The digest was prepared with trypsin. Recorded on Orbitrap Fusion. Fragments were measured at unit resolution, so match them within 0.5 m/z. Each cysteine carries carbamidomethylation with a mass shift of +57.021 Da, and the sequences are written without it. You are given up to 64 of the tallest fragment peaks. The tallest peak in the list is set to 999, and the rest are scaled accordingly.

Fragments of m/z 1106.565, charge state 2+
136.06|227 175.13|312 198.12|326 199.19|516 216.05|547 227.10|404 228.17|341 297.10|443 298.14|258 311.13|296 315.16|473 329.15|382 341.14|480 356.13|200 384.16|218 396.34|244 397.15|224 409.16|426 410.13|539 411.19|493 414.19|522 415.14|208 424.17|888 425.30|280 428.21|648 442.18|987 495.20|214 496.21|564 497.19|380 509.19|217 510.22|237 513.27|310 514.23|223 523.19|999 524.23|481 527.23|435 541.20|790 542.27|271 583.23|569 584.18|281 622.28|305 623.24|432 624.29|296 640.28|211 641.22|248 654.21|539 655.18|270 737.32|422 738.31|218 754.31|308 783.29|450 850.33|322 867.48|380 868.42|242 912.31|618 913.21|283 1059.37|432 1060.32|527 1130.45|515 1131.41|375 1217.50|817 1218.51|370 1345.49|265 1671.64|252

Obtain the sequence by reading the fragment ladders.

A neutral mass of 2211.115 Da follows from the precursor at m/z 1106.565 with charge 2+.

y ladder, starting at 19.018 for water plus a proton, read from the C-terminus:
y1 175.13: +156.11 = R
y3 409.16: +234.03 = a gap that fits A + Y, or F + S, or H + P, or M(+15.99) + S (order open)
y4 496.21: +87.05 = S
y5 583.23: +87.02 = S
y6 654.21: +70.98 = A
y7 783.29: +129.08 = E
y8 912.31: +129.02 = E
y9 1059.37: +147.06 = F
y10 1130.45: +71.08 = A
y11 1217.50: +87.05 = S
y12 1345.49: +127.99 = K/Q
y(n) 1671.64: +326.15 = maybe Y + Y
Delta (MH+ - last y): 540.48 = an unassigned stretch

b series, N-terminal residue first, counted from a proton (1.007):
b2 227.10: +226.09 = a gap that fits E + P, or L/I + L/I (order open)
b3 341.14: +114.04 = N
b4 442.18: +101.04 = T
b5 541.20: +99.02 = V
b6 640.28: +99.08 = V
b7 754.31: +114.03 = N
b8 867.48: +113.17 = L/I

That gives [gap 226.09]NTVVNL(K/Q)SAFEEASS[gap 234.03]R; these steps do not settle the rest. L stands for leucine or isoleucine, which have the same mass.

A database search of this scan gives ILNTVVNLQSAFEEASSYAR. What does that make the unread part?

The gap of 226.09 is IL, calculated 226.168.
The gap of 234.03 is YA, calculated 234.100.
The peptide's calculated mass is 2211.117 Da.

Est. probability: 0.99
Fragment matches: immonium Y 136.06, y1 175.13, a2 199.19, b2 227.10, b3 341.14, y3 409.16, a4 414.19, b4-H2O 424.17, b4-H2O isotope 425.30, b4 442.18, y4 496.21, a5 513.27, b5-H2O 523.19, b5 541.20, b5 isotope 542.27, y5 583.23, y5 isotope 584.18, b6-H2O 622.28, b6-NH3 623.24, b6 640.28, y6 654.21, y6 isotope 655.18, b7-NH3 737.32, b7-NH3 isotope 738.31, b7 754.31, y7 783.29, b8-NH3 850.33, b8 867.48, b8 isotope 868.42, y8 912.31, y8 isotope 913.21, y9 1059.37, y10 1130.45, y10 isotope 1131.41, y11 1217.50, y11 isotope 1218.51, y12 1345.49, y15 1671.64